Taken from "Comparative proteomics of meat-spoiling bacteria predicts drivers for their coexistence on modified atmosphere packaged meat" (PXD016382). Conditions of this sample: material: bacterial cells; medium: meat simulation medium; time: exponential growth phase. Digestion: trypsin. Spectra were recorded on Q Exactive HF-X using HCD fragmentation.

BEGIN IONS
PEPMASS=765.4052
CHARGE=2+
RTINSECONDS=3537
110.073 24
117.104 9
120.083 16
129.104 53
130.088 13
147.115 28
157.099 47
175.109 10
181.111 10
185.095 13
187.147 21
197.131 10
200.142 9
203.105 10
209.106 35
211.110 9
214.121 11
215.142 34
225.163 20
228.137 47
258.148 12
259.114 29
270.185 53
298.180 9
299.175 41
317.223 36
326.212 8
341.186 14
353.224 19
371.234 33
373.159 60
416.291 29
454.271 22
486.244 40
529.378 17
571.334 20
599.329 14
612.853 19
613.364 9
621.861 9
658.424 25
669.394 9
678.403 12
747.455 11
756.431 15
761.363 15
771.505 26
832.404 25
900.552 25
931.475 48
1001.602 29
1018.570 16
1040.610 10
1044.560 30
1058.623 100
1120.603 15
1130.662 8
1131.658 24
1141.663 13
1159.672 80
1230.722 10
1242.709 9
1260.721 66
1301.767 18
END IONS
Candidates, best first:
  [+27.9949]-MVNLIVASHGDFAK 0.85
  other 0.15
Modified residues: formylation on the N-terminus
Error: +16.4 ppm
Explained intensity: 30%
Bonds covered: 7 of 13
Measured neutral mass: 1528.796 Da
Stretches of unproven order: M1-V2, S8-A13
Interpreted peaks: 373.159 -> b3 | 129.104 -> y1-H2O | 931.475 -> y9 | 486.244 -> b4 | 371.234 -> internal-IVAS | 1044.560 -> y10 | 259.114 -> b2 | 147.115 -> y1 | 832.404 -> y8 | 110.073 -> H immonium | 571.334 -> a5 | 120.083 -> F immonium | 761.363 -> y7 | 599.329 -> b5 | 130.088 -> y1-NH3 | 258.148 -> internal-VAS | 200.142 -> y2-H2O